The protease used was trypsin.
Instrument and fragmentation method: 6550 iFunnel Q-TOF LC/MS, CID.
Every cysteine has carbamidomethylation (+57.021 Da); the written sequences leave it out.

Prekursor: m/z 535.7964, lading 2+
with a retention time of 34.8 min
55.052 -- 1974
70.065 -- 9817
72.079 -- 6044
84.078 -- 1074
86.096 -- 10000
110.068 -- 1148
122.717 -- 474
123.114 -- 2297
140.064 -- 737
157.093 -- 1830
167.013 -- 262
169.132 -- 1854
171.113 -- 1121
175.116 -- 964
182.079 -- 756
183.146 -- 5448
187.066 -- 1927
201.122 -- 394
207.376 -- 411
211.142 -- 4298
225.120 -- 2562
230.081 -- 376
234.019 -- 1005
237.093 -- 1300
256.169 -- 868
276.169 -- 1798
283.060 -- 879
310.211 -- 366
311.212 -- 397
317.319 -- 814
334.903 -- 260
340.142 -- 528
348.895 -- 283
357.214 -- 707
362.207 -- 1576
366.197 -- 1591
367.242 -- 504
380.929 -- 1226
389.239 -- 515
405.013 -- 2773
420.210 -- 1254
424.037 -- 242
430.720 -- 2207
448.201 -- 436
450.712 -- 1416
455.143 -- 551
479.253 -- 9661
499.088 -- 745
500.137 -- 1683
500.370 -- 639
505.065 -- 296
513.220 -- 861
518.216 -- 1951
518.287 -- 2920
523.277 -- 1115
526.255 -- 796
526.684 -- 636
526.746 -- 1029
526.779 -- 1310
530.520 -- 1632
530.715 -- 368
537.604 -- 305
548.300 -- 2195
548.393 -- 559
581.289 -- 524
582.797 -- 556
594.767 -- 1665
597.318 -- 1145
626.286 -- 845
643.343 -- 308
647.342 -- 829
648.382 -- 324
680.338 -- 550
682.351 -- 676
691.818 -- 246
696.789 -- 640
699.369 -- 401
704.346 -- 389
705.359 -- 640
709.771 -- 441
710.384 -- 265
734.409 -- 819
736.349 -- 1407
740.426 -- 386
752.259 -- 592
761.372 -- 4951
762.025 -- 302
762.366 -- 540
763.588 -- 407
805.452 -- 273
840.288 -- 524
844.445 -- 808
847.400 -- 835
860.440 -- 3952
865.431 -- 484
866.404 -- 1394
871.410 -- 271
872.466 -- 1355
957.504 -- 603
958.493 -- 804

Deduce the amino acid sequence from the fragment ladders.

The precursor ion at m/z 535.7964 carries charge 2+, so its neutral mass is 1069.578 Da.

The y ions, taken from the C-terminus, build up from water plus a proton (19.018):
y1 175.116: +156.098 = R
y2 276.169: +101.053 = T
y4 518.287: +242.118 = a gap that fits E + L/I, or K + N, or N + Q (order open)
y5 647.342: +129.055 = E
y6 704.346: +57.004 = G
y7 761.372: +57.026 = G
y8 860.440: +99.068 = V
y9 957.504: +97.064 = P
Mass difference, last y ion to MH+: 113.08 = L/I

b-ion series, N-terminus onward, starting at 1.007 (a proton):
b2 211.142: +210.135 = a gap that fits L/I + P (order open)
b3 310.211: +99.069 = V

These steps get as far as LPVGGE[242.118]TR, leaving the gaps open. Each L may be isoleucine.

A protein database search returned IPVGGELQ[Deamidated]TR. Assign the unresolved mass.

Gap 242.118 -> LQ[Deamidated] (242.127)
Whole peptide: calculated 1069.577 Da, measured 1069.578.

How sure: 98%
Assigned peaks: 70.065 [imm(P)], 72.079 [imm(V)], 86.096 [imm(L/I)], 175.116 [y1], 183.146 [a2], 211.142 [b2], 276.169 [y2], 310.211 [b3], 430.720 [y8²⁺], 479.253 [y9²⁺], 518.287 [y4], 526.779 [p-H2O²⁺], 647.342 [y5], 648.382 [b7-H2O], 704.346 [y6], 761.372 [y7], 860.440 [y8], 957.504 [y9]